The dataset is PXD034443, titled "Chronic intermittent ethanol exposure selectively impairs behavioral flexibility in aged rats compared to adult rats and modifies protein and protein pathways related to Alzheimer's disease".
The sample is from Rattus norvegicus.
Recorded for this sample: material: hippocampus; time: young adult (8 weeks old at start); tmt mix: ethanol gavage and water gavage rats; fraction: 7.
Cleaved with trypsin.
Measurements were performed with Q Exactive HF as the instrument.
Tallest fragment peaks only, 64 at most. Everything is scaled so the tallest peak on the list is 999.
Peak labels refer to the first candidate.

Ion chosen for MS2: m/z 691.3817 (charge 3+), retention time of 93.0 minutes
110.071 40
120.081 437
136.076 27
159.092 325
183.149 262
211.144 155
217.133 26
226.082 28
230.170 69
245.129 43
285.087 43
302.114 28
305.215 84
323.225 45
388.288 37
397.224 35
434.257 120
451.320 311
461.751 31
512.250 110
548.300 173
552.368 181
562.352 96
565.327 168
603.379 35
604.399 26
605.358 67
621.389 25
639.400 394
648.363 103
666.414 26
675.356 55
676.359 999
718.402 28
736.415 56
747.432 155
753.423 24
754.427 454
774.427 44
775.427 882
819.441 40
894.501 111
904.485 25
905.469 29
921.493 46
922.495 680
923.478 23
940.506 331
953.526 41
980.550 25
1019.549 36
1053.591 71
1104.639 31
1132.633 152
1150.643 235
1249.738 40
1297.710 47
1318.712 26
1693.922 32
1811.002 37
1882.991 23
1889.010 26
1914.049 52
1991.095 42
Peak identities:
- 451.32: y1
- 552.37: y2
- 639.40: y3
- 754.43: y4
- 940.51: y5
- 1053.59: y6
- 1150.64: y7
- 1297.71: y8
- 434.26: b1
- 548.30: b2
- 676.36: b3
- 775.43: b4
- 922.50: b5
- 1019.55: b6
- 1132.63: b7
- 1318.71: b8
- 621.39: y3-H2O
- 736.42: y4-H2O
- 923.48: y5-NH3
- 461.75: y5-H2O(2+)
- 904.49: b5-H2O
- 905.47: b5-NH3
- 648.36: a3
- 747.43: a4
- 894.50: a5
- 1104.64: a7
- 183.15: internal PL-CO
- 211.14: internal PL
- 217.13: internal FP-CO
- 245.13: internal FP
- 302.11: internal WD
- 397.22: internal PLW
- 512.25: internal PLWD
- 120.08: immonium F
- 159.09: immonium W
- 305.22: cleaved tag
Peptide: (tmtpro)-ENQVFPLWDSTK(tmtpro)
Posterior probability: 0.99
Modifications: a TMTpro tag on the N-terminus and a TMTpro tag on K12 | Monoisotopic mass: 2071.1235 Da | Explained intensity: 85% | Bonds covered: 11 of 11 | Protein: DmX-like protein 1 (Dmxl1, A0A8I5ZU67) | Organism: Rattus norvegicus | Order taken from the database: none